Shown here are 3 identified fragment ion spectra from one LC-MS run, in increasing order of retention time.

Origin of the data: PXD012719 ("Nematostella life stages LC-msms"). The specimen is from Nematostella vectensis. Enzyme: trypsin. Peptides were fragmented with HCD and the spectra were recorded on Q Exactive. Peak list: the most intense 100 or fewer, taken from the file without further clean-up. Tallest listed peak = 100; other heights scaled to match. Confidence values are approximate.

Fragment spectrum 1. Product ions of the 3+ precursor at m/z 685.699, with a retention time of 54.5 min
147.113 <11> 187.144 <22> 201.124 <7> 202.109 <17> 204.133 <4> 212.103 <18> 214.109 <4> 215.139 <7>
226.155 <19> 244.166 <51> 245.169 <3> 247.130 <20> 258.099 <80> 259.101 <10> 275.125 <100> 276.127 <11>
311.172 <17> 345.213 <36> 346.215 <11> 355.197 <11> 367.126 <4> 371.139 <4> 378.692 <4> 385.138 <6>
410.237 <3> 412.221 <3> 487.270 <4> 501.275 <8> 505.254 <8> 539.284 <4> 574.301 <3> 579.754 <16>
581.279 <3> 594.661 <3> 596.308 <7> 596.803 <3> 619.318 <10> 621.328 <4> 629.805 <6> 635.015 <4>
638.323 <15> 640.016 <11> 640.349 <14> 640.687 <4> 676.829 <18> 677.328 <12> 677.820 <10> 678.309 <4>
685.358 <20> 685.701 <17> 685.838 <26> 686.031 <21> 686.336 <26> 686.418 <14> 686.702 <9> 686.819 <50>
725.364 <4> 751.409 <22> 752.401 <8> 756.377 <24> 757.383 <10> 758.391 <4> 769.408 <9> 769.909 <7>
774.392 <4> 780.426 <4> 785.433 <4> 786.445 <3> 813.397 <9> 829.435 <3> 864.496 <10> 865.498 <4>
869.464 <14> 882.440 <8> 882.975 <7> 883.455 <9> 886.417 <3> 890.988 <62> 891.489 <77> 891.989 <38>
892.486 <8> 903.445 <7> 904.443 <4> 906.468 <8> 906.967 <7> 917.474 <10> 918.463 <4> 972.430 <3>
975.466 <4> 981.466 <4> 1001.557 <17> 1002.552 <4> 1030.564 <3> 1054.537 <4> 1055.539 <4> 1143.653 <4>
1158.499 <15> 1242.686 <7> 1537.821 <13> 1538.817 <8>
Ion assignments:
ion	m/z
y(1) +K	147.113
y(2) +P	244.166
y(4) +QE	501.275
y(5) +H	638.323
y(6) +L	751.409
y(7) +I	864.496
y(8) +H	1001.557
y(10) +LQ	1242.686
y(13)(2+) +VVE	785.433
y(15)(2+) +PN	890.988
y(16)(3+) +H	640.016
b(2) +HH	275.125
b(7)	813.397
b(9) +LQ	1054.537
b(10)(2+) +H	596.308
b(15)(2+)	906.468
y(2)-18	226.155
y(3)-18	355.197
b(13)-17	1537.821
b(13)-17(2+)	769.408
a(2)	247.130
prec(3+)	685.701
internal-PNV	311.172
internal-PNVV	410.237
internal-PNVVE	539.284
y(2) iso1	245.169
b(2) iso1	276.127
y(16)(3+) iso1	640.349
y(16)(3+) iso2	640.687
prec(3+) iso1	686.031
b(13)-17(2+) iso1	769.909
y(7) iso1	865.498
y(15)(2+) iso1	891.489
y(15)(2+) iso2	891.989
y(15)(2+) iso3	892.486
b(15)(2+) iso1	906.967
y(8) iso1	1002.552
b(9) iso1	1055.539
b(13)-17 iso1	1538.817
Peptide call: HHPNVVELQHILHQEPK
P(correct): 99%
Backbone bonds with an ion: 11 of 16
Taxon: Nematostella vectensis
Order taken from the database: P3-N4, V5-E7, L8-Q9, Q14-E15

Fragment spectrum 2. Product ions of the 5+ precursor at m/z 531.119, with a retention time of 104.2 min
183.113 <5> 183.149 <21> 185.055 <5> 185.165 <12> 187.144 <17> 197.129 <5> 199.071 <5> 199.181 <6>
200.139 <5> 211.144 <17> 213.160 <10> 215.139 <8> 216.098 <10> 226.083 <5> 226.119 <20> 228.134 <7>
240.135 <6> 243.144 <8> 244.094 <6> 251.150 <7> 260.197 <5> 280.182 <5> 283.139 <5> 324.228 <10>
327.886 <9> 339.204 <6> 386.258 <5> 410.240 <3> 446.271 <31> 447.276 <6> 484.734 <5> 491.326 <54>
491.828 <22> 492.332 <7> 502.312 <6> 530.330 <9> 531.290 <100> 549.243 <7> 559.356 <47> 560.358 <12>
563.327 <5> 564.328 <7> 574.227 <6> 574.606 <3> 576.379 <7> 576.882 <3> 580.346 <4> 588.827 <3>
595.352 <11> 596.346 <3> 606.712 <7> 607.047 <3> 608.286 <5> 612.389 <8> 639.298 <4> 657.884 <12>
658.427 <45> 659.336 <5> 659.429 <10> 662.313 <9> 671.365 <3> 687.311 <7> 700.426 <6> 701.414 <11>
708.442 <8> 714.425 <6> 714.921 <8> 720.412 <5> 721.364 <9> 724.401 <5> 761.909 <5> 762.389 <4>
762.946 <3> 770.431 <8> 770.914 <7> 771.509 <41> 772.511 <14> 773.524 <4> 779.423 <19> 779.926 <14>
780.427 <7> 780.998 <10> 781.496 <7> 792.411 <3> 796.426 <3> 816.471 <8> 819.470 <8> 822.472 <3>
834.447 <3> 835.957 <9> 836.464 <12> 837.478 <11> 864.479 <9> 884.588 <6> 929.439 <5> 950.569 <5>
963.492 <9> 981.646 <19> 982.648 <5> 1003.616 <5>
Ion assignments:
ion	m/z
y(4)	446.271
y(5) +L	559.356
y(5)(2+)	280.182
y(6) +V	658.427
y(7) +L	771.509
y(7)(2+)	386.258
y(8) +I	884.588
y(9) +P	981.646
y(9)(2+)	491.326
y(9)(3+)	327.886
y(11)(2+) +GI	576.379
y(15)(2+)	780.998
y(17)(3+) +EK	606.712
b(2) +NE	244.094
b(6)	721.364
b(7) +L	834.447
b(8) +E	963.492
b(14)(2+)	779.423
b(2)-18	226.083
b(14)-17(2+)	770.914
a(2)	216.098
internal-IP-28	183.149
internal-LV-28	185.165
internal-NL-28	200.139
internal-IP	211.144
internal-LV	213.160
internal-PQ	226.119
internal-NL	228.134
internal-NK	243.144
internal-LH	251.150
internal-IPI	324.228
internal-PQL	339.204
internal-PQLA	410.240
internal-PQLAGI	580.346
y(4) iso1	447.276
y(9)(2+) iso1	491.828
y(9)(2+) iso2	492.332
y(5) iso1	560.358
y(11)(2+) iso1	576.882
y(17)(3+) iso1	607.047
y(6) iso1	659.429
y(7) iso1	772.511
b(14)(2+) iso1	779.926
b(14)(2+) iso2	780.427
y(15)(2+) iso1	781.496
y(9) iso1	982.648
Peptide call: NELHNLLEKPQLAGIPILVLGNKK
P(correct): 99%
Backbone bonds with an ion: 13 of 23
Taxon: Nematostella vectensis
Order taken from the database: N1-E2, L3-L6, P10-A13, G21-K24

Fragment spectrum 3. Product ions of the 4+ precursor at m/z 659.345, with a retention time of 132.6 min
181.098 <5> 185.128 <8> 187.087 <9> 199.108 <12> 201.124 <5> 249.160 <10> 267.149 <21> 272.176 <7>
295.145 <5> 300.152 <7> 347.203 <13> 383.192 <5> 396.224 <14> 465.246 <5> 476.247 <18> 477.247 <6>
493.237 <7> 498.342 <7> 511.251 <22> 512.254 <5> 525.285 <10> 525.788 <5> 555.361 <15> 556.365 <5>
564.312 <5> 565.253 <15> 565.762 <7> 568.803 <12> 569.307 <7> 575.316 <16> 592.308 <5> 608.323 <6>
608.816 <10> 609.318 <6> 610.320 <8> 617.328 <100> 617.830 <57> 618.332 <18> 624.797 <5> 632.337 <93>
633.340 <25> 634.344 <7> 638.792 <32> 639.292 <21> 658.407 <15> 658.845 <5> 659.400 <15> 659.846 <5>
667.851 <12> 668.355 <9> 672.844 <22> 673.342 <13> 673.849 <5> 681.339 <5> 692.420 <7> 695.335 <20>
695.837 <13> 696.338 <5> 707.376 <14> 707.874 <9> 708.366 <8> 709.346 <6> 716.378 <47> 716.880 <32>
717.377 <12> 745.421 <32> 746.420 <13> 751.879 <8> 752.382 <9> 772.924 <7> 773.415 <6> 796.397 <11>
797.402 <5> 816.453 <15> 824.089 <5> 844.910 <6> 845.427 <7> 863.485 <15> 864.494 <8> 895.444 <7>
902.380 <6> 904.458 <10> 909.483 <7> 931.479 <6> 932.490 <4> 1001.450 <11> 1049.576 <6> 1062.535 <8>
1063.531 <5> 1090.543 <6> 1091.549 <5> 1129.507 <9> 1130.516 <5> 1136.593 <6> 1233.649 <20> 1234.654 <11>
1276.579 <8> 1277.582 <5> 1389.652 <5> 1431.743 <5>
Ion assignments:
ion	m/z
y(4)	498.342
y(5) +G	555.361
y(6) +H	692.420
y(8) +GN	863.485
y(9) +W	1049.576
y(9)(2+)	525.285
y(10) +S	1136.593
y(10)(2+)	568.803
y(11) +P	1233.649
y(11)(2+)	617.328
y(12)(2+) +T	667.851
y(13) +P	1431.743
y(13)(2+)	716.378
y(14)(2+) +L	772.924
b(2) +FF	295.145
b(8)	904.458
b(9) +W	1090.543
y(11)-18(2+)	608.323
y(11)-17(2+)	608.816
y(13)-18(2+)	707.376
a(2)	267.149
a(9)	1062.535
internal-PTPS	383.192
internal-PGIQ	396.224
internal-PGIQD	511.251
internal-PGIQDV	610.320
internal-PGIQD iso1	512.254
y(9)(2+) iso1	525.788
y(5) iso1	556.365
y(10)(2+) iso1	569.307
y(11)-17(2+) iso1	609.318
y(11)(2+) iso1	617.830
y(11)(2+) iso2	618.332
y(12)(2+) iso1	668.355
y(13)-18(2+) iso1	707.874
y(13)(2+) iso1	716.880
y(13)(2+) iso2	717.377
y(8) iso1	864.494
a(9) iso1	1063.531
b(9) iso1	1091.549
y(11) iso1	1234.654
Peptide call: FFPGIQDVWLPTPSWGNHGPILR
P(correct): 99%
Backbone bonds with an ion: 12 of 22
Taxon: Nematostella vectensis
Order taken from the database: P3-V8, G16-N17, P20-R23